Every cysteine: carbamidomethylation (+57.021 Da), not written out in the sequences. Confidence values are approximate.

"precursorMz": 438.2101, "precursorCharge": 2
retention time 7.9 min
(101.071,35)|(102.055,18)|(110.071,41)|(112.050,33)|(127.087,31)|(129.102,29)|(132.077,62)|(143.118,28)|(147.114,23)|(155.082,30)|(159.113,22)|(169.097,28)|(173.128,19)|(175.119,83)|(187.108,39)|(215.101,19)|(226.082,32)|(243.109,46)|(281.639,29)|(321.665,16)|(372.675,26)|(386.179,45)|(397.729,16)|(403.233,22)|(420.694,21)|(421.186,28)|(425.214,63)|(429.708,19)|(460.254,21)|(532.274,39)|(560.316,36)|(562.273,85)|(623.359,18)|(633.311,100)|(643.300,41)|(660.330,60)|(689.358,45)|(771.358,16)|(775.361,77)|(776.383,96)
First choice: QDTADAVR, 90%
Molecular formula: C34H58N12O15 | Calculated mass: 874.4145 Da | Intensity explained: 12% | Cleavages seen: 2 of 7 | Measured neutral mass: 874.406 Da
Identified fragments:
ion	m/z
a1	101.07
y1	175.12
b2-H2O	226.08
precursor-NH3++	429.71
y4	460.25
Probably mixed in: VDQEVER/2 at m/z 437.72, with b2 215.10, y3 403.23, y4 532.27, y5 660.33, y6 775.36

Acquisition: The digest was prepared with trypsin. Mass spectrometer: Orbitrap Exploris 240. Fragmentation method: HCD.